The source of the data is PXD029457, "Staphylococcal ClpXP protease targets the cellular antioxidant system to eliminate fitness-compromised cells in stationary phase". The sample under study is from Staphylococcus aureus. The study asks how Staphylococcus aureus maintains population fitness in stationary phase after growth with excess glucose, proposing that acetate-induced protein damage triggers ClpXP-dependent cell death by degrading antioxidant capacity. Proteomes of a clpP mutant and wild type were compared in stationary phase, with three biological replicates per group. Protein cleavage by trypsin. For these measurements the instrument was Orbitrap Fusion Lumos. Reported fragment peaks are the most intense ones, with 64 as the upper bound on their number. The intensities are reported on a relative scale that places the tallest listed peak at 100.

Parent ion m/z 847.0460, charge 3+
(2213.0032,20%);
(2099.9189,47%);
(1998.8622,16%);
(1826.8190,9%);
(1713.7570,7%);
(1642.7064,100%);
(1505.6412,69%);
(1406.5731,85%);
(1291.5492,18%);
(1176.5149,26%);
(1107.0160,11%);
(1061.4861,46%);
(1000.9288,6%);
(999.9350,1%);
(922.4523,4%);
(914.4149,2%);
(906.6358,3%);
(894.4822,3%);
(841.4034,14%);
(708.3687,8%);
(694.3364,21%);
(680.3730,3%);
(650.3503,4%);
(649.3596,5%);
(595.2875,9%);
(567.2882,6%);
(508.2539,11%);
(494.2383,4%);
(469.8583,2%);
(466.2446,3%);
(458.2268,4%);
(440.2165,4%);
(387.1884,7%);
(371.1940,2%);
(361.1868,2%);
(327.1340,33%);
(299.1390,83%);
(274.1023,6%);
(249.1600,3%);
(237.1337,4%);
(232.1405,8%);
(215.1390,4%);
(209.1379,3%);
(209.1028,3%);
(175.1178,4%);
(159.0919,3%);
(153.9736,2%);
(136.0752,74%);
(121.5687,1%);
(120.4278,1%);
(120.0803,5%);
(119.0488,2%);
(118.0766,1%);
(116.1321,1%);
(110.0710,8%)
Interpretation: YYITGDLAHVDDDGYFWFEGR
Conf.: 0.99
Also possible: -
Molecular formula: C119H155N27O36 | Calculated monoisotopic mass: 2538.1128 Da | Share of listed intensity explained: 91% | Bond coverage: 17 of 20 | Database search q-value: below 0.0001 | Precursor neutral mass: 2538.116 Da | Order not shown by the fragments: G5-D6, G14-Y15
Annotated peaks: 110.0710: immonium H, 120.0803: immonium F, 136.0752: immonium Y, 159.0919: immonium W, 175.1178: y1, 209.1028: int. AH, 215.1390: int. IT, 232.1405: y2, 237.1337: int. HV, 274.1023: int. TGD, 299.1390: a2, 327.1340: b2, 361.1868: y3, 387.1884: int. ITGD, 440.2165: b3, 508.2539: y4, 567.2882: b10++, 694.3364: y5, 841.4034: y6, 914.4149: b16-H2O++, 999.9350: y17++, 1061.4861: y8, 1107.0160: y19++, 1176.5149: y9, 1291.5492: y10, 1406.5731: y11, 1505.6412: y12, 1642.7064: y13, 1713.7570: y14, 1826.8190: y15, 1998.8622: y17, 2099.9189: y18, 2213.0032: y19